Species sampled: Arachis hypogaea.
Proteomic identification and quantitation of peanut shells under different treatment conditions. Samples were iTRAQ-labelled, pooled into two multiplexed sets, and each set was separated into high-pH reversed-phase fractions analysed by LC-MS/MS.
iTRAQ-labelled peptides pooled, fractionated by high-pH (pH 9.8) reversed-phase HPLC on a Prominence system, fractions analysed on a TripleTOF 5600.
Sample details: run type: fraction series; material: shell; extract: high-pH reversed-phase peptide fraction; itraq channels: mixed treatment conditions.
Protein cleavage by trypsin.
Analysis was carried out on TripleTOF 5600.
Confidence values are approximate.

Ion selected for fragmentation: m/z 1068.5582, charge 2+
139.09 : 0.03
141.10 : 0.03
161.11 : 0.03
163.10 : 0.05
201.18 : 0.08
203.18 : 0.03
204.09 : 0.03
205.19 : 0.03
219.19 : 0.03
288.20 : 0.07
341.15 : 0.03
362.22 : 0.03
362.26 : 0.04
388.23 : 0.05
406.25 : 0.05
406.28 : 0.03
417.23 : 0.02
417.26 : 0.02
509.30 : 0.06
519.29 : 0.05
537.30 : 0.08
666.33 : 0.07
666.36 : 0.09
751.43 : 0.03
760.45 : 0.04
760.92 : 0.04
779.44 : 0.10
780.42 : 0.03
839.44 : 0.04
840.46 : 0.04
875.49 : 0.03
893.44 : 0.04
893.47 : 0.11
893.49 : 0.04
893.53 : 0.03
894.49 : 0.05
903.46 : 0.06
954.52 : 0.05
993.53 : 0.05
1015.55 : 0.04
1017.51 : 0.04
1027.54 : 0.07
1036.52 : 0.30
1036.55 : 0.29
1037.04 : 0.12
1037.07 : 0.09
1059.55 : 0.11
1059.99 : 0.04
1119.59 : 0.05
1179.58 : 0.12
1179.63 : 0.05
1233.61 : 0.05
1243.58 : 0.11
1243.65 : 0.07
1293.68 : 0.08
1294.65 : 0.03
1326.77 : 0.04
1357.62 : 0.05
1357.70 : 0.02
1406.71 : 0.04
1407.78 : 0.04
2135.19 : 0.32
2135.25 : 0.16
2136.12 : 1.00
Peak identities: 288.20 [y2+], 903.46 [y7+], 1017.51 [y8+], 1243.58 [y10+], 1357.62 [y11+], 406.25 [b1+], 537.30 [b2+], 779.44 [b4+], 893.47 [b5+], 1233.61 [b8+], 519.29 [b2-H2O+], 509.30 [a2+], 751.43 [a4+], 1059.55 [precursor-H2O++]
Sequences that fit:
1. (+304.21)-TMEINPENPIM(+15.99)EELR: 0.99
Theoretical neutral mass: 2135.0545 Da
Error: +22.1 ppm
Bond coverage: 7 of 14
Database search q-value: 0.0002
Residues whose order the peaks leave open: E3-I4, P6-E7, P9-E13, L14-R15